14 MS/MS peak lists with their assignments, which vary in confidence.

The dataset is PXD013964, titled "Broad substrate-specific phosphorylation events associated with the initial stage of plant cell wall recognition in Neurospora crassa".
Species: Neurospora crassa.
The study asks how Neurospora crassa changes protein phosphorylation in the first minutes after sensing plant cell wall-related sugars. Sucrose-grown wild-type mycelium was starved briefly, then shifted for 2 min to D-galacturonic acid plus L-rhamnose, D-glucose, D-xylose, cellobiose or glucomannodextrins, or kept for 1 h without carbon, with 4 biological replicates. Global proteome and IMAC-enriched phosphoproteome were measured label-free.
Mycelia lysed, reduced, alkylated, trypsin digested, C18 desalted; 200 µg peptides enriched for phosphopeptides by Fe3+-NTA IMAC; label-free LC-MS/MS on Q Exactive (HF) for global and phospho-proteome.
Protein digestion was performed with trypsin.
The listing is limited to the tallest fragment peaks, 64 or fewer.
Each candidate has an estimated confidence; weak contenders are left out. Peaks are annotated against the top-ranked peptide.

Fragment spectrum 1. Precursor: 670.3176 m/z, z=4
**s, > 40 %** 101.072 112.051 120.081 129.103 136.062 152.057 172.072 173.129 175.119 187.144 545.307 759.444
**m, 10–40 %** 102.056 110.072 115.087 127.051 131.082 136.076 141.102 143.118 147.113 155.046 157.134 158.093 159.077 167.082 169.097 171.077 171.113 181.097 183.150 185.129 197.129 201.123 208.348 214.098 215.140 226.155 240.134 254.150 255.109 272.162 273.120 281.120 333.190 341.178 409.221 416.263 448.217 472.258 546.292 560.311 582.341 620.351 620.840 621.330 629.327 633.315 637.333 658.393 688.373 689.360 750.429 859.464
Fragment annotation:
ion	m/z
y1 +R	175.119
y3 +QL	416.263
y4 +E	545.307
y5 +I	658.393
y6 +T	759.444
y1-NH3	158.093
b3-H2O	240.134
a2	129.103
int(ASN-H2O)	255.109
int(ASN)	273.120
immonium Q	101.072
immonium E	102.056
Candidate peptides:
#1 VGTSPRPES[Phospho]PAASNSGDDLTIEQLR at M+1 (prob. 30%)
#2 VGTS[Phospho]PRPESPAASNSGDDLTIEQLR at M+1 (prob. 25%)
#3 another sequence or form (prob. 45%)
Observed mass: 2677.241 Da (M+1 peak)

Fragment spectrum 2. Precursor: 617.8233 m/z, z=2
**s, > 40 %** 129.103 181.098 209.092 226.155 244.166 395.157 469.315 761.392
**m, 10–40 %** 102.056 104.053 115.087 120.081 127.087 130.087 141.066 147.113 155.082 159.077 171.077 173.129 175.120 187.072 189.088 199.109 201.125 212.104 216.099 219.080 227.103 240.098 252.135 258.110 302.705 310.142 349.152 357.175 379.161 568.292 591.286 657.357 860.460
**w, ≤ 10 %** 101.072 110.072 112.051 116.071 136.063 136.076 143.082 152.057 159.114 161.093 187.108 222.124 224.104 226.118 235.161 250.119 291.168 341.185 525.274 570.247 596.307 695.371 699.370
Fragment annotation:
ion	m/z
y1 +R	175.120
y6	591.286
y8 +GL	761.392
y9 +V	860.460
b2 +TS	189.088
b2-H2O	171.077
b3-H2O	258.110
b4-H2O	357.175
a2	161.093
Candidate peptides:
#1 TSSVVGLSNGSAR (prob. 90%)
Precursor error: +0.6 ppm | Bond coverage: 5 of 12 | Observed mass: 1233.632 Da

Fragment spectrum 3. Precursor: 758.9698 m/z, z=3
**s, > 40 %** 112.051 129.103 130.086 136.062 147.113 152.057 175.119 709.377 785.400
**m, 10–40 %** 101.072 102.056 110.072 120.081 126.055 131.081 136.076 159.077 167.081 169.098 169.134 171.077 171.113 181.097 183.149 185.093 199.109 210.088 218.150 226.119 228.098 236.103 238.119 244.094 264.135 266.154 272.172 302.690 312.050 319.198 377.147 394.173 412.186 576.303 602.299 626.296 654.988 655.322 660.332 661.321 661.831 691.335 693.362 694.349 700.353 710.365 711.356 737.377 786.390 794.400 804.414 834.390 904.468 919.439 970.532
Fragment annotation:
ion	m/z
y1 +K	147.113
y2 +A	218.150
y3 +T	319.198
y5 +QE	576.303
y6 +D	691.335
y7 +L	804.414
y8 +D	919.439
y15²⁺	834.390
b2 +TG	159.077
y1-H2O	129.103
y1-NH3	130.086
y7-H2O	786.390
y13-H3PO4²⁺	693.362
y15-H3PO4²⁺	785.400
b3-H3PO4	228.098
a2	131.081
immonium Q	101.072
immonium E	102.056
Candidate peptides:
#1 TGS[Phospho]TT[Phospho]PSAGRS[Phospho]LDLDQETAK (prob. 60%)
#2 TGS[Phospho]TT[Phospho]PS[Phospho]AGRSLDLDQETAK (prob. 15%)
#3 TGST[Phospho]T[Phospho]PSAGRS[Phospho]LDLDQETAK (prob. 10%)
#4 TGS[Phospho]T[Phospho]TPSAGRS[Phospho]LDLDQETAK (prob. 5%)
Observed mass: 2273.888 Da

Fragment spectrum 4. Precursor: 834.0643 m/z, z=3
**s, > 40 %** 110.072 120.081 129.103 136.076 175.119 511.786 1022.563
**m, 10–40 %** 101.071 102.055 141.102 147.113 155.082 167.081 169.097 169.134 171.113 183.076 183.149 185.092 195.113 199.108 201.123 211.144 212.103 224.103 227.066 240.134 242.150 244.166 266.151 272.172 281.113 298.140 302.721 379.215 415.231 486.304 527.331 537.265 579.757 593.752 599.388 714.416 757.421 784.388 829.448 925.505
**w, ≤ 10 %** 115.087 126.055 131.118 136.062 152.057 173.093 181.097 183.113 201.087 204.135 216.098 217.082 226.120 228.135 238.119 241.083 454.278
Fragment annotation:
ion	m/z
y1 +R	175.119
y7	757.421
y7²⁺	379.215
y9 +PA	925.505
y10 +P	1022.563
y10²⁺	511.786
b3-H2O	224.103
int(PPA)	266.151
immonium H	110.072
immonium F	120.081
Candidate peptides:
#1 GSPPSSVS[Phospho]PVSMHFPPAPTTPVSR at M+1 (prob. 25%)
#2 GS[Phospho]PPSSVSPVSMHFPPAPTTPVSR at M+1 (prob. 15%)
#3 GSPPSSVSPVS[Phospho]MHFPPAPTTPVSR at M+1 (prob. 5%)
#4 GSPPSS[Phospho]VSPVSMHFPPAPTTPVSR at M+1 (prob. 5%)
#5 another sequence or form (prob. 50%)
Observed mass: 2499.171 Da (M+1 peak)

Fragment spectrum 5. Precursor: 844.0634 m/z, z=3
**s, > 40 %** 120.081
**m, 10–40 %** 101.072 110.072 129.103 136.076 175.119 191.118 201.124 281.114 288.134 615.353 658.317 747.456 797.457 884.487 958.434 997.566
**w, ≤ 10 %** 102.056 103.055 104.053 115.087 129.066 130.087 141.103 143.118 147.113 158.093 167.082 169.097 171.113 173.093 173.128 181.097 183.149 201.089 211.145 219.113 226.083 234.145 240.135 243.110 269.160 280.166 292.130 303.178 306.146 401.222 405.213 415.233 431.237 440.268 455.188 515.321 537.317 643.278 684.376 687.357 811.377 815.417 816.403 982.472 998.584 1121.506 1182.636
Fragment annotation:
ion	m/z
y1 +R	175.119
y3 +TE	405.213
y5 +PI	615.353
y8 +SLS[Phospho]	982.472
b9	958.434
b10 +Y	1121.506
y1-NH3	158.093
y6-H3PO4	684.376
y7-H3PO4	797.457
y8-H3PO4	884.487
y9-H3PO4	997.566
b8-H2O	811.377
immonium Q	101.072
immonium E	102.056
immonium M	104.053
immonium H	110.072
immonium Y	136.076
Candidate peptides:
#1 SSMSLHSVEYQNALSLS[Phospho]PITER at M+1 (prob. 98%)
Bond coverage: 6 of 21 | Observed mass: 2529.168 Da (M+1 peak)

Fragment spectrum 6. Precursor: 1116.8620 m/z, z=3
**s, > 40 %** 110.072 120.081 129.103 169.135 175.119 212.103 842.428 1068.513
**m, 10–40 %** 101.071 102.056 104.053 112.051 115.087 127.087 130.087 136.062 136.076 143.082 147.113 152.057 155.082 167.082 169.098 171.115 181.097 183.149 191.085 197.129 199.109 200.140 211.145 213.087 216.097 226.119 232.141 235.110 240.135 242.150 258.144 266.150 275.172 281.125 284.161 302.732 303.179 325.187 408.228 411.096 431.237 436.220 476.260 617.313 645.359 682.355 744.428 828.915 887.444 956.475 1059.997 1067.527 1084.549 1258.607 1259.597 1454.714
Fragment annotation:
ion	m/z
y1 +R	175.119
y2 +G	232.141
y3 +A	303.179
y4 +Q	431.237
y5 +W	617.313
y7 +PQ	842.428
y8 +N	956.475
y11 +SSQ	1258.607
y13 +PV	1454.714
y15²⁺ +TT	828.915
a2	191.085
int(PVS-H2O)	266.150
int(PVS)	284.161
immonium Q	101.071
immonium M	104.053
immonium H	110.072
immonium F	120.081
Candidate peptides:
#1 SMTSGTFS[Phospho]PPHIISAPTTPVSSQNPQWQAGR at M+1 (prob. 35%)
#2 S[Phospho]MTSGTFSPPHIISAPTTPVSSQNPQWQAGR at M+1 (prob. 15%)
#3 SMTS[Phospho]GTFSPPHIISAPTTPVSSQNPQWQAGR at M+1 (prob. 15%)
#4 SMT[Phospho]SGTFSPPHIISAPTTPVSSQNPQWQAGR at M+1 (prob. 10%)
#5 another sequence or form (prob. 25%)
Observed mass: 3347.564 Da (M+1 peak)

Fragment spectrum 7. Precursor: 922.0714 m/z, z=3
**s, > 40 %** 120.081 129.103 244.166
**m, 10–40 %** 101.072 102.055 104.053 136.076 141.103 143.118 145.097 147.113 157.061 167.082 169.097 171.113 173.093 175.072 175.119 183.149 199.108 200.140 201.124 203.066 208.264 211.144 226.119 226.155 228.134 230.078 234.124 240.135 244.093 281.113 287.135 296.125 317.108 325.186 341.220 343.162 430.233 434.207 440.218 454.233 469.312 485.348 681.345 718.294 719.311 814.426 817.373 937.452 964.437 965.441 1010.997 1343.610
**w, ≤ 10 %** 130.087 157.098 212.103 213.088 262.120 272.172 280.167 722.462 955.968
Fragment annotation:
ion	m/z
y1 +R	175.119
y6	681.345
y14²⁺	719.311
b2 +TA	173.093
b3 +N	287.135
b4 +F	434.207
a2	145.097
immonium Q	101.072
immonium F	120.081
Candidate peptides:
#1 TANFLS[Phospho]GSSRPQS[Phospho]SGGFGAIPTNHGR at M+1 (prob. 10%)
#2 TANFLS[Phospho]GSSRPQSS[Phospho]GGFGAIPTNHGR at M+1 (prob. 10%)
#3 SDNPLNDPLNEIES[Phospho]DSESEEPKPK at M+1 (prob. 5%)
#4 TANFLSGSS[Phospho]RPQS[Phospho]SGGFGAIPTNHGR at M+1 (prob. 5%)
#5 another sequence or form (prob. 70%)
Observed mass: 2763.192 Da (M+1 peak)

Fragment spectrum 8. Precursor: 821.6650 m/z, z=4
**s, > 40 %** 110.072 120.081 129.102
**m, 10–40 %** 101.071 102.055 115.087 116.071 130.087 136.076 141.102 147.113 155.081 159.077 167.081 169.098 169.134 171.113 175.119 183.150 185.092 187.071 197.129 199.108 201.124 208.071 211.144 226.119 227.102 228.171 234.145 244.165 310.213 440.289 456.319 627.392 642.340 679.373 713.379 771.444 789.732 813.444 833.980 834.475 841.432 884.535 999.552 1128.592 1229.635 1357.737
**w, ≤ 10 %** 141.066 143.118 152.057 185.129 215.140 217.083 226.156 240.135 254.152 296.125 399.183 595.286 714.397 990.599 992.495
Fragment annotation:
ion	m/z
y1 +R	175.119
y5	627.392
y7 +GS	771.444
y8 +I	884.535
y9 +D	999.552
y10 +E	1128.592
y11 +T	1229.635
y12 +K	1357.737
y12²⁺	679.373
y15²⁺ +PIV	833.980
b2 +AD	187.071
a2	159.077
immonium E	102.055
y15²⁺ isotope	834.475
Candidate peptides:
#1 ADLPEPES[Phospho]PKALATDPIVKTEDIGSPLLER at M+2 (prob. 70%)
#2 ADLPEPESPKALAT[Phospho]DPIVKTEDIGSPLLER at M+2 (prob. 20%)
Observed mass: 3282.631 Da (M+2 peak)

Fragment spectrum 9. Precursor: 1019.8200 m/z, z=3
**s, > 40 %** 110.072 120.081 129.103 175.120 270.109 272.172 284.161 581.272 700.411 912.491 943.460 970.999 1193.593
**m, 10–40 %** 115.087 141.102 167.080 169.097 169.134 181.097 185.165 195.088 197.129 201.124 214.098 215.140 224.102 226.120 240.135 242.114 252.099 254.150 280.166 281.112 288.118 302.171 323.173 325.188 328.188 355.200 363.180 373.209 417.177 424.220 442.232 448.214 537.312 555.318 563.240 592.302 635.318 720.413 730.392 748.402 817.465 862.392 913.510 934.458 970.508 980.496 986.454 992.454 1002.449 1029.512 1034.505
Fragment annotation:
ion	m/z
y1 +R	175.120
y2 +P	272.172
y19²⁺	992.454
b3 +TSI	302.171
b4 +A	373.209
y10-H3PO4	1034.505
y19-H3PO4²⁺	943.460
y24-H3PO4²⁺	1193.593
b3-H2O	284.161
b4-H2O	355.200
b5-H2O	442.232
b6-H2O	555.318
int(GSP-H2O)	224.102
int(APA)	240.135
int(GSP)	242.114
int(PDG)	270.109
int(QPP)	323.173
int(VDL)	328.188
immonium H	110.072
Candidate peptides:
#1 TSIASIASTIQPPDGVDLSAPAHET[Phospho]TGSPR at M+1 (prob. 35%)
#2 another sequence or form (prob. 65%)
Observed mass: 3056.438 Da (M+1 peak)

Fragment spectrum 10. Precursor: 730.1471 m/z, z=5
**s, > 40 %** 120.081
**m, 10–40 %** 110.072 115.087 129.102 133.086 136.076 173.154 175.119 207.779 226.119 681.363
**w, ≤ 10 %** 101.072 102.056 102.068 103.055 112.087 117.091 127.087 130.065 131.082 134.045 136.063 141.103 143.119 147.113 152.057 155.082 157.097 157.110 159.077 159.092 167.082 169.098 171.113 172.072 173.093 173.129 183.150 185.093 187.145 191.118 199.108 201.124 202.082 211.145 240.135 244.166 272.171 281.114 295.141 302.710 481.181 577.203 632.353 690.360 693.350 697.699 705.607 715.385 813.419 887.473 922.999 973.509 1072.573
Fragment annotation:
ion	m/z
y1 +R	175.119
y15²⁺	887.473
y16²⁺ +A	922.999
y19²⁺ +PTT	1072.573
y19³⁺	715.385
b2 +GN	172.072
y1-H2O	157.110
int(PSS[Phospho]PQ)	577.203
immonium Q	101.072
immonium H	110.072
immonium R-NH3	112.087
immonium F	120.081
Candidate peptides:
#1 GNSMSSGSAFPSS[Phospho]PQPTTASNSPFHHTLVHTIKR at M+1 (prob. 25%)
#2 GNSMS[Phospho]SGSAFPSSPQPTTASNSPFHHTLVHTIKR at M+1 (prob. 5%)
#3 GNS[Phospho]MSSGSAFPSSPQPTTASNSPFHHTLVHTIKR at M+1 (prob. 5%)
#4 GNSMSSGSAFPS[Phospho]SPQPTTASNSPFHHTLVHTIKR at M+1 (prob. 5%)
#5 another sequence or form (prob. 60%)
Observed mass: 3645.699 Da (M+1 peak)

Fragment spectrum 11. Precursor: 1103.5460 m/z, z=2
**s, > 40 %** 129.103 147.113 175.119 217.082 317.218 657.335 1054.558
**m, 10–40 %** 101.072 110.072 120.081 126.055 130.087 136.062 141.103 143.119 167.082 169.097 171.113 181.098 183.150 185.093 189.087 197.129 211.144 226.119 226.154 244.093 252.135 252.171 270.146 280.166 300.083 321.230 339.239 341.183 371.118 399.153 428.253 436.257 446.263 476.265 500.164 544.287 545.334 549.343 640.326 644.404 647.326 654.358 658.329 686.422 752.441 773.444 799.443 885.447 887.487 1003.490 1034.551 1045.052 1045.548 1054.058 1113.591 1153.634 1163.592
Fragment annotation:
ion	m/z
y1 +R	175.119
y6	686.422
b2 +KP	226.154
b3 +L	339.239
y11-H3PO4	1113.591
b3-H2O	321.230
precursor-H3PO4²⁺	1054.058
precursor-H3PO4²⁺ isotope	1054.558
Candidate peptides:
#1 KPLPDKAEDGTEAS[Phospho]PLSTIR at M+1 (prob. 55%)
#2 KPLPDKAEDGT[Phospho]EASPLSTIR at M+1 (prob. 25%)
#3 another sequence or form (prob. 20%)
Observed mass: 2205.077 Da (M+1 peak)

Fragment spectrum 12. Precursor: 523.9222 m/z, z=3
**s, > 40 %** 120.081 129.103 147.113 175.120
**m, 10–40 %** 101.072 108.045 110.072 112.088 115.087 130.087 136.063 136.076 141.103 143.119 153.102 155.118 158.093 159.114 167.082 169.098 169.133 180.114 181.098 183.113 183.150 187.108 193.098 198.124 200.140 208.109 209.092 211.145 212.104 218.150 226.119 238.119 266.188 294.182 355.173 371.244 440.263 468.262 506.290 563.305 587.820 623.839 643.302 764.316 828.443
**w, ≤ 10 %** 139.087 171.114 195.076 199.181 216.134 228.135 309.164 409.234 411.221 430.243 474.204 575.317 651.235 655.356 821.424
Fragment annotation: none made
Candidate peptides: unidentified
Observed mass: 1568.745 Da

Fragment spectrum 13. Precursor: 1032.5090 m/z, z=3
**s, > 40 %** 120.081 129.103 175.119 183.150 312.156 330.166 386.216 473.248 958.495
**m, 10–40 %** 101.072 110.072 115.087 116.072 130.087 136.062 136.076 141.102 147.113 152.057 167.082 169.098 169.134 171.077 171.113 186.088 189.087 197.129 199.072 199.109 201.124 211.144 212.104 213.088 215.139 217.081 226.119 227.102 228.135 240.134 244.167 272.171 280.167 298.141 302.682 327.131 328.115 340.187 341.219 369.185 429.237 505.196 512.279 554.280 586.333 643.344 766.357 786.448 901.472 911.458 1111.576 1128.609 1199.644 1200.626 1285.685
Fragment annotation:
ion	m/z
y1 +R	175.119
y4 +PGG	386.216
y5 +S	473.248
y6 +L	586.333
y8 +SL	786.448
y9 +D	901.472
y10 +G	958.495
y12 +GL	1128.609
y13 +A	1199.644
b2 +DT	217.081
b3 +L	330.166
b4 +V	429.237
y4-NH3	369.185
y12-NH3	1111.576
b2-H2O	199.072
b3-H2O	312.156
b5-H2O	512.279
a2	189.087
int(GL)	171.113
int(PI-CO)	183.150
int(AN)	186.088
int(TL-H2O)	197.129
int(VT)	201.124
int(PI)	211.144
int(NP)	212.104
int(TL)	215.139
int(NL)	228.135
int(PYED)	505.196
immonium Y	136.076
Candidate peptides:
#1 DTLVTNPYEDAS[Phospho]PIANLAGLGDSLLSPGGR at M+2 (prob. 60%)
#2 DTLVTNPY[Phospho]EDASPIANLAGLGDSLLSPGGR at M+2 (prob. 15%)
#3 DTLVT[Phospho]NPYEDASPIANLAGLGDSLLSPGGR at M+2 (prob. 10%)
Observed mass: 3094.505 Da (M+2 peak)

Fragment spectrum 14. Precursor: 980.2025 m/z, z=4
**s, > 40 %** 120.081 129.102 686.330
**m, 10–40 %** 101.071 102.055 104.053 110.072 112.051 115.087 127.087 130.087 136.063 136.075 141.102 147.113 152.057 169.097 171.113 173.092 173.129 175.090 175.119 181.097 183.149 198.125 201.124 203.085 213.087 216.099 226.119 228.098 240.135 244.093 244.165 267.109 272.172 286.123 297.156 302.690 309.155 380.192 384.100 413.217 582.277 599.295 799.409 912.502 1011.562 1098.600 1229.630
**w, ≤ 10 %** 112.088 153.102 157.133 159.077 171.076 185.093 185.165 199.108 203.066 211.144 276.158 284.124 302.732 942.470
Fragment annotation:
ion	m/z
y1 +K	147.113
y2 +E	276.158
y3 +H	413.217
y4 +W	599.295
y5 +S	686.330
y6 +L	799.409
y7 +L	912.502
y8 +V	1011.562
y9 +S	1098.600
y10 +M	1229.630
b2 +AM	203.085
b3 +T[Phospho]	384.100
y1-H2O	129.102
y1-NH3	130.087
b3-H3PO4	286.123
b6-H3PO4	582.277
a2	175.090
int(TG)	159.077
int(AT)	173.092
int(LS-CO)	173.129
int(PQ-CO)	198.125
int(LS)	201.124
int(SQ)	216.099
int(PQ)	226.119
int(NE)	244.093
int(HE)	267.109
int(PQA)	297.156
immonium Q	101.071
immonium E	102.055
immonium M	104.053
immonium H	110.072
immonium R-NH3	112.088
immonium F	120.081
Candidate peptides:
#1 AMT[Phospho]PQATGFSQVSQRPMAANESTGSAMSVLLSWHEK at M+2 (prob. 80%)
#2 another sequence or form (prob. 20%)
Observed mass: 3916.781 Da (M+2 peak)